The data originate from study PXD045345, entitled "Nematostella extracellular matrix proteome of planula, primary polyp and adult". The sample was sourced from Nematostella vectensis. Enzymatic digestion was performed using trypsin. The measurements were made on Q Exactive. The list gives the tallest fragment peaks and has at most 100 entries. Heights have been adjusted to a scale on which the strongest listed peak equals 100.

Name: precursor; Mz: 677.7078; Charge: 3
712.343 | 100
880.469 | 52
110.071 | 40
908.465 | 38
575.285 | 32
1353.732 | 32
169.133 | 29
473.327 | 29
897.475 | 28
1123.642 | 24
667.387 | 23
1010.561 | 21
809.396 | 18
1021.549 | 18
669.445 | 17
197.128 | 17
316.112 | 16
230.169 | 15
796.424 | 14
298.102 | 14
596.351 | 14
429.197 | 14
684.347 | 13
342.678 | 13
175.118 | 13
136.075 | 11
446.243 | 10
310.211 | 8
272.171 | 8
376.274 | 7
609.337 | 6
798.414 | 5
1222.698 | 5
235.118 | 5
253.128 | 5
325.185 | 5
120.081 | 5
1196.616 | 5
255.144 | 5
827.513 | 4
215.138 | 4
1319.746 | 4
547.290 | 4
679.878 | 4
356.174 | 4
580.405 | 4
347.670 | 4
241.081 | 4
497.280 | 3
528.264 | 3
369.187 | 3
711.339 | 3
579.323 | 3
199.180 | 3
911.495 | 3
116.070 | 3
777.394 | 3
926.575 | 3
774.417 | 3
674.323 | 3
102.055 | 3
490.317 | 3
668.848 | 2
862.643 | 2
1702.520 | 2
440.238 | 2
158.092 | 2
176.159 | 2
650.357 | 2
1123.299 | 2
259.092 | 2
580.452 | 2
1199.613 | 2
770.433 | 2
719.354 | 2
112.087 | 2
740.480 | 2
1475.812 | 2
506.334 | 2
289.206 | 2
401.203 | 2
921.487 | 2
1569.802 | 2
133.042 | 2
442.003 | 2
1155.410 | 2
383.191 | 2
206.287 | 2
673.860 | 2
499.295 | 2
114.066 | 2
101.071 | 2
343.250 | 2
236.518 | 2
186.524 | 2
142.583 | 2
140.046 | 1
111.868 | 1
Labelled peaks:
imm(E): 102.06
imm(H): 110.07
imm(R-NH3): 112.09
y1-NH3: 158.09
int(PV-CO): 169.13
y1: 175.12
int(PV): 197.13
int(LT): 215.14
whole tag: 230.17
int(HP): 235.12
int(EE-H2O): 241.08
y2-NH3: 255.14
int(EE): 259.09
y2: 272.17
a1: 289.21
int(PVL): 310.21
int(PLN): 325.19
b4-H2O^2+: 347.67
y3-NH3: 369.19
y8-H2O^2+: 440.24
b2: 446.24
y4: 499.30
a3: 547.29
b3: 575.29
y5-NH3: 579.32
y5: 596.35
b9-H2O^2+: 609.34
y6-NH3: 650.36
y6: 667.39
b10-H2O^2+: 673.86
a4: 684.35
b4: 712.34
y7: 796.42
b5: 809.40
b14^2+: 880.47
y8: 897.48
b6: 908.47
y9: 1010.56
b7: 1021.55
y10: 1123.64
What it could be: {"[+229.1629]-SEEHPVLLTEAPLNPR": "99%"}
Chemical formula: C87[13C]4H148N23[15N]O28 | Precursor error: +0.8 ppm | Explained intensity: 68% | Backbone bonds with an ion: 13 of 15 | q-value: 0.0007 | Protein: Beta-centractin (NEMVEDRAFT_v1g159077, A7RID7) | Organism: Nematostella vectensis | Cleavage: one end was not made by the enzyme